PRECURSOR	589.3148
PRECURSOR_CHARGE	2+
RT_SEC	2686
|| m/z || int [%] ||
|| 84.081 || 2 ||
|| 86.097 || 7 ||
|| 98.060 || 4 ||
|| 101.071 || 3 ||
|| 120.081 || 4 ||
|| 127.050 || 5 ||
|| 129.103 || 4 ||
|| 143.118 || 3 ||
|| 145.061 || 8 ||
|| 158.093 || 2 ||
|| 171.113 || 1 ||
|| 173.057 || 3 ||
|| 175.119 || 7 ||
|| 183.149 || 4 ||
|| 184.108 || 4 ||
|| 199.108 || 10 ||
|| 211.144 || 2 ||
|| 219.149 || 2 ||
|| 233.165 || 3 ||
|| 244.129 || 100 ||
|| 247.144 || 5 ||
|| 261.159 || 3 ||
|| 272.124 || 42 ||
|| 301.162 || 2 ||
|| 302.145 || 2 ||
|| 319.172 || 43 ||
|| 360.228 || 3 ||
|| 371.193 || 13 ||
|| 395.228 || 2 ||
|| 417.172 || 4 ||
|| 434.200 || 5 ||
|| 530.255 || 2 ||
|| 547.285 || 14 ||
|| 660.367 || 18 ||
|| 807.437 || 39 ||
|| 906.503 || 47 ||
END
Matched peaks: 175.12: y1+; 319.17: y3+; 434.20: y4+; 547.29: y5+; 660.37: y6+; 807.44: y7+; 906.50: y8+; 173.06: b1+; 272.12: b2+; 371.19: b3+; 158.09: y1-NH3+; 301.16: y3-H2O+; 302.15: y3-NH3+; 417.17: y4-NH3+; 530.26: y5-NH3+; 145.06: a1+; 244.13: a2+; 219.15: VF-CO internal; 233.17: FL-CO internal; 247.14: VF internal; 261.16: FL internal; 360.23: VFL internal; 86.10: immonium L/I; 120.08: immonium F
Proposed peptide: (cam)-DVVFLIDGSR
Reliability: strong
Mods: carbamidomethylation on the N-terminus
Chemical formula: C52H84N14O17
Mass error: +1.0 ppm
Share of listed intensity explained: 90%
From protein: Collagen alpha-3(VI) chain (Col6a3, E9PWQ3)
Protein positions: 1230-1239
Species: Mus musculus
Neutral mass: 1176.615 Da
Order not fixed by the main ion series: G8-S9

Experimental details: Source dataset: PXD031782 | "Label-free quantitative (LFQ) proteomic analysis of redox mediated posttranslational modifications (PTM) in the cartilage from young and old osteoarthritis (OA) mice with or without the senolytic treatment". The sample was obtained from Mus musculus. Conditions of this sample: strain: C57BL/6; material: knee joint cartilage; health: osteoarthritis (anterior cruciate ligament transection). Proteins were subjected to digestion with trypsin. Which instrument? Q Exactive HF.